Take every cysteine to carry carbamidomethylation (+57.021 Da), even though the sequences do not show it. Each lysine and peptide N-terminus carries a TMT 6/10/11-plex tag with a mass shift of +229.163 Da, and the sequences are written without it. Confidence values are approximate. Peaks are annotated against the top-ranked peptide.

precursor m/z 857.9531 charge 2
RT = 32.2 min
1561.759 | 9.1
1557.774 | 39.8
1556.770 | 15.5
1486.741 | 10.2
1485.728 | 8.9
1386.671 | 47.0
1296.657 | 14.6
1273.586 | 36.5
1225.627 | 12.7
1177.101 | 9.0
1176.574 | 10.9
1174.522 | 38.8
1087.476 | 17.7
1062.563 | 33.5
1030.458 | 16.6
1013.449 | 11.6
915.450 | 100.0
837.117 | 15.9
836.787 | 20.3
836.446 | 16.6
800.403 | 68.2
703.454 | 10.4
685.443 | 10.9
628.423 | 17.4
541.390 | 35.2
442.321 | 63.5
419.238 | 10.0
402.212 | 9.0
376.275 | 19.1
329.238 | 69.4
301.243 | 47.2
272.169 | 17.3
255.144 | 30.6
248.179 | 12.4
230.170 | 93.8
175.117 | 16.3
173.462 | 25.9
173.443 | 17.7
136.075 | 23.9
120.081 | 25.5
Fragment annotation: 175.12 -> y1 | 272.17 -> y2 | 419.24 -> y3 | 800.40 -> y6 | 915.45 -> y7 | 1030.46 -> y8 | 1087.48 -> y9 | 1174.52 -> y10 | 1273.59 -> y11 | 1386.67 -> y12 | 329.24 -> b1 | 442.32 -> b2 | 541.39 -> b3 | 628.42 -> b4 | 685.44 -> b5 | 1062.56 -> b8 | 1225.63 -> b9 | 1296.66 -> b10 | 255.14 -> y2-NH3 | 402.21 -> y3-NH3 | 1013.45 -> y8-NH3 | 301.24 -> a1 | 120.08 -> imm F | 136.08 -> imm Y | 230.17 -> tag ion
Top candidate: VLVSGN[+0.9840]DFYAFPR
Confidence: more likely than not
Measured neutral mass: 1713.892 Da

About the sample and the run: Sample origin: Arabidopsis thaliana. Sample details: material: seedling. Enzyme: trypsin. The spectra come from Q Exactive, and fragmentation was by HCD.